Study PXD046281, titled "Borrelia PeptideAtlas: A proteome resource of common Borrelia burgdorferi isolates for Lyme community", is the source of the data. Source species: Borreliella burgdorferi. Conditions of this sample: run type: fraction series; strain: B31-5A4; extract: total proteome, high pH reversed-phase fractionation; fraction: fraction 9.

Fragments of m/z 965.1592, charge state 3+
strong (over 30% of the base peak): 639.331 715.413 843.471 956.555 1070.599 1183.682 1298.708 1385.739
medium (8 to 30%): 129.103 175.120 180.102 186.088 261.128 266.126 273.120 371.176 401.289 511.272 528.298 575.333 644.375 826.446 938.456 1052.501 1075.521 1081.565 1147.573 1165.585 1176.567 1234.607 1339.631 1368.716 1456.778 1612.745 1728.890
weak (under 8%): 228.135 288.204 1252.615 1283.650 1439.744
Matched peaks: 175.12: y1, 288.20: y2, 401.29: y3, 644.38: y5, 715.41: y6, 843.47: y7, 956.56: y8, 1070.60: y9, 1183.68: y10, 1298.71: y11, 1385.74: y12, 1456.78: y13, 1728.89: y16, 261.13: b2, 511.27: b4, 639.33: b5, 938.46: b7, 1052.50: b9, 1165.59: b10, 1252.62: b11, 826.45: y7-NH3, 1368.72: y12-NH3, 1439.74: y13-NH3, 575.33: b5-CH4SO, 1147.57: b10-H2O, 1234.61: b11-H2O, 186.09: int GQ, 228.14: int IN, 266.13: int HQ, 273.12: int SGQ
Likeliest peptide: IM[Oxidation]IHQPW[Oxidation]GGISGQASDINIQANEILR
Match confidence: firm, 99%
Could also be: none found
Modified residues: oxidation on M2 and oxidation on W7
Error: +0.2 ppm
Explained intensity: 86%
Observed mass: 2892.456 Da